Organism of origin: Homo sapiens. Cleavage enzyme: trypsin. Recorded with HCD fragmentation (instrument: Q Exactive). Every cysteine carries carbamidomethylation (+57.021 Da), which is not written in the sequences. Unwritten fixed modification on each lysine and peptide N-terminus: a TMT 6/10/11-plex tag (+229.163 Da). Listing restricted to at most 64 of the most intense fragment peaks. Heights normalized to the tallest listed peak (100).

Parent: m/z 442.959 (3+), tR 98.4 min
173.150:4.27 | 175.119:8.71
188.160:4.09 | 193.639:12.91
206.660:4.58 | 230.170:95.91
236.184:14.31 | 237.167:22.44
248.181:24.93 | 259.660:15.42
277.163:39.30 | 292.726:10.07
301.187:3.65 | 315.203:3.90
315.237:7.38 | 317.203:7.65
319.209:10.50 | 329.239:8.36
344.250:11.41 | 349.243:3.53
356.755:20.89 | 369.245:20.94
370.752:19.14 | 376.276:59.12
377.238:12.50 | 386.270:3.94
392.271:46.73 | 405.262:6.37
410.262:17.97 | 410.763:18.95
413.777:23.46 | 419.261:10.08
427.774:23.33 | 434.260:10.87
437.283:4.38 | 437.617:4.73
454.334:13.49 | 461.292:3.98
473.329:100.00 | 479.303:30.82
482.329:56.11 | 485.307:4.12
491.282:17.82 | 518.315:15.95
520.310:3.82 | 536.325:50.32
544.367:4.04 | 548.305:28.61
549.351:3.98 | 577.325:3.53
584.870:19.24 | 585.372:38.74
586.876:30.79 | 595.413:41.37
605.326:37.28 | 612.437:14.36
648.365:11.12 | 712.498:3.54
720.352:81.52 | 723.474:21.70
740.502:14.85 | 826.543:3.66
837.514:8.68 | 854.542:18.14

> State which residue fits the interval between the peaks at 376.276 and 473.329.
A difference of 97.053 is observed; it matches proline (P), residue mass 97.053.

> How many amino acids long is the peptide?
It has 7 residues.

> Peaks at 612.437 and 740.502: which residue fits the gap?
The gap equals 128.065 and corresponds to glutamine (Q), which has a residue mass of 128.059.

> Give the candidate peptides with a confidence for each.
1. RLLQNPK (probable)

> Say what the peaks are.
193.639 → b1^2
230.170 → whole tag
237.167 → y2^2
370.752 → b4^2
376.276 → y1
386.270 → b1
419.261 → b5-NH3^2
427.774 → b5^2
437.283 → prec-NH3^3
437.617 → prec-NH3^3+i
473.329 → y2
482.329 → b2-NH3
595.413 → b3-NH3
612.437 → b3
712.498 → a4
723.474 → b4-NH3
740.502 → b4
826.543 → a5
837.514 → b5-NH3
854.542 → b5

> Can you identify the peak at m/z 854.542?
m/z 854.542 is assigned as b5, that is, the first 5 residues (RLLQN), charge 1+.